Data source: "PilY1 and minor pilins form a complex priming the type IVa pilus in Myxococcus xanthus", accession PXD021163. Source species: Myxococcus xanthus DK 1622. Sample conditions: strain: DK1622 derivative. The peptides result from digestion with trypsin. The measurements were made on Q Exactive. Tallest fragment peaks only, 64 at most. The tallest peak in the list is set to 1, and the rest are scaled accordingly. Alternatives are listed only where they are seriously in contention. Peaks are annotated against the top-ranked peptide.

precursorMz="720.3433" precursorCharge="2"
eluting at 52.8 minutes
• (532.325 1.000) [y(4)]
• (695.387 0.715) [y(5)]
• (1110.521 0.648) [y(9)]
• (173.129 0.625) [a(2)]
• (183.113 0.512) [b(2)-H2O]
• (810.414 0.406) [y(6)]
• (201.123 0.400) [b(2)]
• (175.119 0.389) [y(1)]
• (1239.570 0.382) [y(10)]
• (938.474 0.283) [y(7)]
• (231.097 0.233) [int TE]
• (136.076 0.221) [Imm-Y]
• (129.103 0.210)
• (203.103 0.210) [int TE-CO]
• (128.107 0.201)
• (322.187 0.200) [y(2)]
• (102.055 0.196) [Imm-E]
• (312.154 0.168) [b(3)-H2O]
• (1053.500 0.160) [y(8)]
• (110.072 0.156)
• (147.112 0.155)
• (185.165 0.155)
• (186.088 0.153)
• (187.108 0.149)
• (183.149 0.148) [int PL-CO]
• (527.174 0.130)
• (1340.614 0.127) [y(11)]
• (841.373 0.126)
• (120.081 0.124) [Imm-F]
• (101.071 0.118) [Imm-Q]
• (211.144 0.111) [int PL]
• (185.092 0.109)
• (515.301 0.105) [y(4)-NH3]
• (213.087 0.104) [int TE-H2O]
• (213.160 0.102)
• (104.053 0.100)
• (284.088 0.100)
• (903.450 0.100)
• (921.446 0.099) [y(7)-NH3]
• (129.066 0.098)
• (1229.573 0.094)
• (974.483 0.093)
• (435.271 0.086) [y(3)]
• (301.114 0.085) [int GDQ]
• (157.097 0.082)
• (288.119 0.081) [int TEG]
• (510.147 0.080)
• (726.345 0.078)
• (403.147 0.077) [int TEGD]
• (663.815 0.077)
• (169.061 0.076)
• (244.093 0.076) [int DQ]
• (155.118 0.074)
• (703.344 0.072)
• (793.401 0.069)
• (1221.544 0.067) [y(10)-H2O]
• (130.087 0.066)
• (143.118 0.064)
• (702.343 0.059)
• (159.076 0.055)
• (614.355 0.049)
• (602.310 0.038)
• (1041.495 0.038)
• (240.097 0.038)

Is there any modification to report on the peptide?
The answer is no.

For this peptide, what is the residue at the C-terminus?
R = arginine.

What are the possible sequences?
- VTEGDQDYPLFR (99%)

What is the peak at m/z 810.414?
The identity of the m/z 810.414 peak is y(6): the last 6 residues (DYPLFR), charge 1+.

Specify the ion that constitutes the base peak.
The ion at m/z 532.325 is y(4), corresponding to the last 4 residues (PLFR), charge 1+.

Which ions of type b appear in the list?
b2.

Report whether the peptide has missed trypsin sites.
None were missed.